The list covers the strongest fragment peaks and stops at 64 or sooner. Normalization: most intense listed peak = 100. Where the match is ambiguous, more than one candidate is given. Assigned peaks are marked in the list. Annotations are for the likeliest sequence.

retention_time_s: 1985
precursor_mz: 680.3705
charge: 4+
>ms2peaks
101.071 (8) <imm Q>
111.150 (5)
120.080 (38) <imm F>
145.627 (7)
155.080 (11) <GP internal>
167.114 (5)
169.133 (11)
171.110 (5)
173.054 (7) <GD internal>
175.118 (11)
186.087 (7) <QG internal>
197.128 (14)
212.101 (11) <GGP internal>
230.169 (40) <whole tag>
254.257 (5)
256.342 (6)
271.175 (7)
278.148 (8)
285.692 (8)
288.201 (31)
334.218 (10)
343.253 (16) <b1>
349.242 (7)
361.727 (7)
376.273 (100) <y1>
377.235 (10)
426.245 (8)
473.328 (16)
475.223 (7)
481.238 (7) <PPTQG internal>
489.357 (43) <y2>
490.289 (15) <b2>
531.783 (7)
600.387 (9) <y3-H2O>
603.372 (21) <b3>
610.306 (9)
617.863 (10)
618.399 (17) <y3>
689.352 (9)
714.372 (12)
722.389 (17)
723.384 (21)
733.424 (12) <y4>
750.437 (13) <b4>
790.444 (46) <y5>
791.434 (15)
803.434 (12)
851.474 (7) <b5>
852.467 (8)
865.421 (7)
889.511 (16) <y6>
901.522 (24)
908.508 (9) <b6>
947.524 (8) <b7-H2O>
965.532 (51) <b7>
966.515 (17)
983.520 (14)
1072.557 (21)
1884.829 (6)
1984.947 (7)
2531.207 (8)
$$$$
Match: [TMT6plex]-IM[Oxidation]LFTGGPPTQGPGMVVGDELK[TMT6plex] (0.99)
Formula: C116[13C]8H202N26[15N]2O35S2
Bond coverage: 13 of 21
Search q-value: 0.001
Order not shown by the fragments: P8-V16

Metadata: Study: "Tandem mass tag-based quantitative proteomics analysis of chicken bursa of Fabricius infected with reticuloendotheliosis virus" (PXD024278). The sample was sourced from Gallus gallus. The sample: strain: specific-pathogen-free chicken; material: bursa of Fabricius; fraction: 8. The sample was digested using trypsin. Recorded with HCD fragmentation (instrument: Q Exactive Plus).